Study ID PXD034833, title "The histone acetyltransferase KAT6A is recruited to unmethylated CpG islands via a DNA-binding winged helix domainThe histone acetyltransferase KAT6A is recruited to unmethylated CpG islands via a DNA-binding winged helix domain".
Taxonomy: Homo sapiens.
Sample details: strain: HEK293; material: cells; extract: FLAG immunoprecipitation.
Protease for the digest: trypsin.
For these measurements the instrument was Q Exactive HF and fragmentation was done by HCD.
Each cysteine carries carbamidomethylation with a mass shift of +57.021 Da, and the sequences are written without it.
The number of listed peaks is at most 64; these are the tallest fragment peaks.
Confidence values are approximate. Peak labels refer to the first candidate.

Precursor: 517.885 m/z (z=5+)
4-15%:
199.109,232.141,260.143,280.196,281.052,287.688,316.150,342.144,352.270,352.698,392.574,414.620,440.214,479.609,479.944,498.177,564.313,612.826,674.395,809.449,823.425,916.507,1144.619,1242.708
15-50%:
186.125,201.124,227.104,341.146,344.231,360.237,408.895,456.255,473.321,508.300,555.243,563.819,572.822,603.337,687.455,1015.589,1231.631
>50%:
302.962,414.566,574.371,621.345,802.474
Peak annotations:
* 232.141 = y2
* 360.237 = y3
* 473.321 = y4
* 574.371 = y5
* 287.688 = y5++
* 687.455 = y6
* 344.231 = y6++
* 802.474 = y7
* 1015.589 = y9
* 508.300 = y9++
* 1144.619 = y10
* 572.822 = y10++
* 621.345 = y11++
* 414.566 = y11+++
* 260.143 = b2
* 674.395 = b6
* 916.507 = b8
* 1231.631 = b11
* 563.819 = y10-H2O++
* 564.313 = y10-NH3++
* 612.826 = y11-NH3++
* 186.125 = int KG
* 199.109 = int PE-CO
* 201.124 = int LS
* 227.104 = int PE
* 316.150 = int TVD
* 341.146 = int PEN
* 440.214 = int PENV
* 555.243 = int PENVD
Top hit: MKTILSNQTVDIPENVDITLKGR, secure
PTMs: none | Cleavages seen: 13 of 22 | Protein match: Large ribosomal subunit protein uL6 (RPL9, P32969) | Protein positions: 1-23 | Residues the ladder does not order: M1-K2, T3-S6, N7-Q8, T9-D11, N15-V16, G22-R23